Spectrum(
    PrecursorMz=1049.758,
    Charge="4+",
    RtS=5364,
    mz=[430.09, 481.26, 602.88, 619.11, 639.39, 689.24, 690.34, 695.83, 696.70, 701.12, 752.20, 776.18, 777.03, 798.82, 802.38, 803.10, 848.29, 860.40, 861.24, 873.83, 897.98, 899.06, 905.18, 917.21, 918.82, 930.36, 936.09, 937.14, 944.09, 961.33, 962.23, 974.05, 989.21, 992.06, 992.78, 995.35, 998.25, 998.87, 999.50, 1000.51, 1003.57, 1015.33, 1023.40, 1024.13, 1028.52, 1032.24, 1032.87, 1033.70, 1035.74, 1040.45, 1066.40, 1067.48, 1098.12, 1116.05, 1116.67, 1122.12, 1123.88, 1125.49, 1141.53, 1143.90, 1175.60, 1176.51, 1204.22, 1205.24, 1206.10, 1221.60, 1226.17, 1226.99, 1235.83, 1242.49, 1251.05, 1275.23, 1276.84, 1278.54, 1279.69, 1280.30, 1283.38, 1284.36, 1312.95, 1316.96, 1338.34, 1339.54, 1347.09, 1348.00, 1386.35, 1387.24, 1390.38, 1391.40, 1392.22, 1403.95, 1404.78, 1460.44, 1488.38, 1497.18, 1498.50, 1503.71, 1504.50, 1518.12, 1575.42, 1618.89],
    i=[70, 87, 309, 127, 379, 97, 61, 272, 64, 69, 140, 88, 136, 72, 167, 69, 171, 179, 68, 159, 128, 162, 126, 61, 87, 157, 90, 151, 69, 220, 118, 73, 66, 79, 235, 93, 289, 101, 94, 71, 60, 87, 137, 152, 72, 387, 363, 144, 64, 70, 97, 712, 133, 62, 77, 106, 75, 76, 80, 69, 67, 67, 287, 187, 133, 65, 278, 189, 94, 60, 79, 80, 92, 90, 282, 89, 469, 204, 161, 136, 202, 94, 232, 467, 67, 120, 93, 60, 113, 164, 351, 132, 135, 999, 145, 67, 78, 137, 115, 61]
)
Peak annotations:
689.24  y6
776.18  y7
905.18  y8
602.88  y11(2+)
802.38  y15(2+)
1032.24  y19(2+)
1226.17  y22(2+)
1283.38  y23(2+)
1347.09  y24(2+)
936.09  y25(3+)
1460.44  y26(2+)
619.11  b3
848.29  b6
961.33  b7
639.39  b10(2+)
1503.71  b12
1497.18  b25(2+)
695.83  y13(2+) or b11(2+)
1390.38  y13 or b11
1403.95  y25(2+) or b23(2+)
962.23  b7 13C
Top candidate: [TMT6plex]-ELFASALSNDLLQNC[Carbamidomethyl]QVSEEDGRGEPAMESSQIVSR [0.99]
Elemental formula: C171[13C]4H284N49[15N]O65S2; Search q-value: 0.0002; Protein match: Pericentriolar material 1 protein (Pcm1, Q9R0L6); Protein positions: 173-208; Observed mass: 4195.003 Da

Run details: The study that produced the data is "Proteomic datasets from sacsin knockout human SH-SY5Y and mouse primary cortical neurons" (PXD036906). The sample was prepared from Mus musculus. Enzyme: trypsin. Fragmentation type: CID. MS2 resolution: low (0.5 m/z tolerance).